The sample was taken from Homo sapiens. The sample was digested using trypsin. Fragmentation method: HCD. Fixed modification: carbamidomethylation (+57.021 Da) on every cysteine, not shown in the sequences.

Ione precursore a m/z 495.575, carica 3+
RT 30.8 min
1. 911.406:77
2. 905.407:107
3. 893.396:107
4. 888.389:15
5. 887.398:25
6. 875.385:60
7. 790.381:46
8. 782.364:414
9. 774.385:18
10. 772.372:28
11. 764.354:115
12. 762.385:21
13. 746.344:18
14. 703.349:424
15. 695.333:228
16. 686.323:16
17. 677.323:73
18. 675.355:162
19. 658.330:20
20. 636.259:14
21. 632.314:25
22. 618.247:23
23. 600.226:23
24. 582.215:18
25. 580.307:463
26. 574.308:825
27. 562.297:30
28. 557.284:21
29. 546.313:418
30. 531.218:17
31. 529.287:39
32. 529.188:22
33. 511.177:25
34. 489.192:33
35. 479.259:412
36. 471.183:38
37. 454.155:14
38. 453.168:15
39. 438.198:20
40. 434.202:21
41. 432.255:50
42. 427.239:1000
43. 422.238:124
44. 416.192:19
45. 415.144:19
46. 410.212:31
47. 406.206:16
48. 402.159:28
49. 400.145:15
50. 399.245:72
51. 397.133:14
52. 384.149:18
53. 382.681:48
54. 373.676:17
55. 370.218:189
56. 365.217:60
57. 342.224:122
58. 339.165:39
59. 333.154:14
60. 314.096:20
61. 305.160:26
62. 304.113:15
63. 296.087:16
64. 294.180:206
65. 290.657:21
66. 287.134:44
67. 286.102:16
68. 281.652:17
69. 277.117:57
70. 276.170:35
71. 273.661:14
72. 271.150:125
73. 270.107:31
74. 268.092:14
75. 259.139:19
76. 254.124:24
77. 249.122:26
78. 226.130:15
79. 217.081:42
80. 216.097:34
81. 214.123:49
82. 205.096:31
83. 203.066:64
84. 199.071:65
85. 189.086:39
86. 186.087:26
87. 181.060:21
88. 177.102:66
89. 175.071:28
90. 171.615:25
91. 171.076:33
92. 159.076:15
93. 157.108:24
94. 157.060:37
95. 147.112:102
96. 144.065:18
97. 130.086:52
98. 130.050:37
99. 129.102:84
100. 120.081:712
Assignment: RNVGFESDTGGAFK
Confidence: confident, 99%
Calculated mass: 1483.7056 Da
Share of listed intensity explained: 88%
Bond coverage: 12 of 13
Protein: Nuclear pore complex protein Nup50 (NUP50, Q9UKX7)
Protein positions: 46-59
Protein's organism: Homo sapiens
Order not fixed by the main ion series: R1-N2
Identified fragments:
- 147.112: y1
- 294.180: y2
- 365.217: y3
- 422.238: y4
- 479.259: y5
- 580.307: y6
- 290.657: y6 2+
- 695.333: y7
- 782.364: y8
- 911.406: y9
- 271.150: b2
- 370.218: b3
- 427.239: b4
- 214.123: b4 2+
- 574.308: b5
- 703.349: b6
- 790.381: b7
- 905.407: b8
- 129.102: y1-H2O
- 130.086: y1-NH3
- 276.170: y2-H2O
- 562.297: y6-H2O
- 281.652: y6-H2O 2+
- 677.323: y7-H2O
- 339.165: y7-H2O 2+
- 764.354: y8-H2O
- 382.681: y8-H2O 2+
- 893.396: y9-H2O
- 254.124: b2-NH3
- 177.102: b3-NH3 2+
- 410.212: b4-NH3
- 557.284: b5-NH3
- 686.323: b6-NH3
- 772.372: b7-H2O
- 887.398: b8-H2O
- 888.389: b8-NH3
- 342.224: a3
- 399.245: a4
- 546.313: a5
- 675.355: a6
- 762.385: a7
- 159.076: internal-TG
- 175.071: internal-SD-CO
- 186.087: internal-GGA
- 189.086: internal-ES-CO
- 199.071: internal-ES-H2O
- 203.066: internal-SD
- 205.096: internal-GF
- 216.097: internal-TGG
- 217.081: internal-ES
- 249.122: internal-FE-CO
- 277.117: internal-FE
- 286.102: internal-SDT-H2O
- 287.134: internal-TGGA
- 304.113: internal-SDT
- 333.154: internal-GGAF
- 120.081: F immonium